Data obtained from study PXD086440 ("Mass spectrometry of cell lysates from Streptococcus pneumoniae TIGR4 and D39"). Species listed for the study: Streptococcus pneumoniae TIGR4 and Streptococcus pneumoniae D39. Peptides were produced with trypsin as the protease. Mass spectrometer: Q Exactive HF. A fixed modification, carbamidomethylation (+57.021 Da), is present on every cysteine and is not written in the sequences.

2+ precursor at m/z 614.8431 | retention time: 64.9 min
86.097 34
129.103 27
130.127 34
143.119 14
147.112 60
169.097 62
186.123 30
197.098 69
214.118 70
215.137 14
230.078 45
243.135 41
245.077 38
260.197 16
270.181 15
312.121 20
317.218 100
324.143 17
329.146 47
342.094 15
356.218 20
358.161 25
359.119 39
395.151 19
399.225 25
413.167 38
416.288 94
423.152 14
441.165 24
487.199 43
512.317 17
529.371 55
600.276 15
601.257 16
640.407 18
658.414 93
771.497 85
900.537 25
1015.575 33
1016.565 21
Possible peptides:
1) VNDEIEIVGIK (0.99)
Mass error: +0.5 ppm | Explained intensity: 73% | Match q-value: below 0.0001 | Observed mass: 1227.672 Da
Annotated peaks: 86.097 [L/I immonium] | 129.103 [y1-18] | 147.112 [y1] | 186.123 [a2] | 214.118 [b2] | 215.137 [internal-EI-28] | 230.078 [internal-ND] | 243.135 [internal-EI] | 245.077 [internal-DE] | 260.197 [y2] | 270.181 [internal-IVG] | 312.121 [b3-17] | 317.218 [y3] | 329.146 [b3] | 356.218 [internal-IEI] | 358.161 [internal-DEI] | 359.119 [internal-NDE] | 399.225 [internal-EIVG] | 416.288 [y4] | 441.165 [b4-17] | 529.371 [y5] | 640.407 [y6-18] | 658.414 [y6] | 771.497 [y7] | 900.537 [y8] | 1015.575 [y9]